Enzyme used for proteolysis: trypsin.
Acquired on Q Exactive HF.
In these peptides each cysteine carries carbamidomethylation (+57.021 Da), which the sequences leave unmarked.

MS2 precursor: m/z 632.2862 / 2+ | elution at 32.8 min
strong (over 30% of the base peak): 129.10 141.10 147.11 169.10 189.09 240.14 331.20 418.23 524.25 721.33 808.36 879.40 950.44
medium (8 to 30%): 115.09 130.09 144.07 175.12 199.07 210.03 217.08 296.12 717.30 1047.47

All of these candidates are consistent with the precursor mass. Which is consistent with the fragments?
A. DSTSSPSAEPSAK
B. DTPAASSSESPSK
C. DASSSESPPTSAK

DTPAASSSESPSK, candidate B. Matched b and y ions stand at 1 for A, 10 for B and 1 for C.

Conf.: confident
Fragment ions: {"129.10": "y1-H2O", "130.09": "y1-NH3", "141.10": "internal PA-CO", "147.11": "y1", "169.10": "internal PA", "189.09": "a2", "199.07": "b2-H2O", "217.08": "b2", "240.14": "internal PAA", "296.12": "b3-H2O", "331.20": "y3", "418.23": "y4", "524.25": "y11++", "717.30": "b8", "721.33": "y7", "808.36": "y8", "879.40": "y9", "950.44": "y10"}